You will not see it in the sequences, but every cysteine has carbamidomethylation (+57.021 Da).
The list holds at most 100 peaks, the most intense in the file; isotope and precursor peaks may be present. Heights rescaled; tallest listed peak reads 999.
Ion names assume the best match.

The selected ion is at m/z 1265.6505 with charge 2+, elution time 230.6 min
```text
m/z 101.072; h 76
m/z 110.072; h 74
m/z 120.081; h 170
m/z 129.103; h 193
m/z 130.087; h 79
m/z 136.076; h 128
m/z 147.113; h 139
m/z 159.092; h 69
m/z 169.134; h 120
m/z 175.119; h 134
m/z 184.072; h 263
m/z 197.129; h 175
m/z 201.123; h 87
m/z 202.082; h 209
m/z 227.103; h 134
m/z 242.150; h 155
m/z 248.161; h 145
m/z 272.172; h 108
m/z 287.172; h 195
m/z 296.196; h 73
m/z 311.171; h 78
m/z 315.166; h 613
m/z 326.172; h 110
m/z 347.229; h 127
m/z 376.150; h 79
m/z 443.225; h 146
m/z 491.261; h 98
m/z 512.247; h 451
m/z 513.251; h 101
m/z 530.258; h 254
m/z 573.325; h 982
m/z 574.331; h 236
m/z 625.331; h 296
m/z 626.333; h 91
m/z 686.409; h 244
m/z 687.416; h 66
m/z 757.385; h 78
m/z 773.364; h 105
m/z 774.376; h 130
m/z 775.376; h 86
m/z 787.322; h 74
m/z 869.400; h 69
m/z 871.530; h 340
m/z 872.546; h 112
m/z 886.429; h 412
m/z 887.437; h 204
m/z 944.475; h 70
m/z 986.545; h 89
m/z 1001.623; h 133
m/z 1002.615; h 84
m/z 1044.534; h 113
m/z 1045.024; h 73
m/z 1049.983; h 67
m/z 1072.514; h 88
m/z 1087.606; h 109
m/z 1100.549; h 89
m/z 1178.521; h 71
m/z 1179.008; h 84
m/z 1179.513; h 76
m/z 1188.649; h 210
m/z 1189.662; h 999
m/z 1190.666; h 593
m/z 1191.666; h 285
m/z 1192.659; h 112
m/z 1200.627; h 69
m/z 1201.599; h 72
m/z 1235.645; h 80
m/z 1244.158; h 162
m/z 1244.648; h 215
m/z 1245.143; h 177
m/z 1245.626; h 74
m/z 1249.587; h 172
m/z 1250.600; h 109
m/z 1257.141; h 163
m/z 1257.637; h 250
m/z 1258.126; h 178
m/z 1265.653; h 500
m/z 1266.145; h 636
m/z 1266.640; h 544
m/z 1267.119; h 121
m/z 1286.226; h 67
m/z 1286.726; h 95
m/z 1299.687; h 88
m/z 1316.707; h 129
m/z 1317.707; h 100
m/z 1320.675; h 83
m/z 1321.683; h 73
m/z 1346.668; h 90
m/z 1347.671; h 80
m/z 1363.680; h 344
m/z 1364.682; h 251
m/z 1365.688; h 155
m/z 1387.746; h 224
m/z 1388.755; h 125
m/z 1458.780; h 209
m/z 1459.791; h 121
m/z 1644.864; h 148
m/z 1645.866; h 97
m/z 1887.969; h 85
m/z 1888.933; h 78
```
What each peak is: 147.113 is y1 +K | 248.161 is y2 +T | 347.229 is y3 +V | 573.325 is y5 +PE | 686.409 is y6 +L | 871.530 is y8 +GK | 986.545 is y9 +D | 1087.606 is y10 +T | 1188.649 is y11 +T | 1316.707 is y12 +Q | 1387.746 is y13 +A | 1458.780 is y14 +A | 1644.864 is y15 +W | 944.475 is y17++ +NE | 1044.534 is y19++ +SI | 1200.627 is y22++ +ALQ | 202.082 is b2 +[Carbamyl]-SA | 315.166 is b3 +L | 443.225 is b4 +Q | 530.258 is b5 +S | 757.385 is b7 +IN | 886.429 is b8 +E | 1072.514 is b9 +W | 129.103 is y1-H2O | 130.087 is y1-NH3 | 1299.687 is y12-NH3 | 184.072 is b2-H2O | 512.247 is b5-H2O | 625.331 is b6-H2O | 869.400 is b8-NH3 | 287.172 is a3 | 1257.141 is precursor-NH3++ | 1265.653 is precursor++ | 201.123 is internal SI | 227.103 is internal PE | 242.150 is internal LQ | 326.172 is internal PEV | 101.072 is imm Q | 159.092 is imm W | 513.251 is b5-H2O iso1 | 574.331 is y5 iso1 | 626.333 is b6-H2O iso1 | 687.416 is y6 iso1 | 887.437 is b8 iso1 | 1257.637 is precursor-NH3++ iso1 | 1266.145 is precursor++ iso1 | 1266.640 is precursor++ iso2 | 1317.707 is y12 iso1 | 1388.755 is y13 iso1 | 1459.791 is y14 iso1 | 1645.866 is y15 iso1
Peptide matches:
#1 [Carbamyl]-SALQSINEWAAQTTDGKLPEVTK: almost certain, 99%
PTMs: carbamylation on the N-terminus | Formula: C109H176N30O39 | Protein: Serpin H1 (SERPINH1, P50454) | Location: 168-190 | Organism: Homo sapiens | Observed mass: 2529.286 Da | Order taken from the database: G16-K17, P19-E20

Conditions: Sampled organism(s): Homo sapiens. Recorded for this sample: material: cell line; strain: SNU119. Enzyme: trypsin. Fragmentation was done with HCD.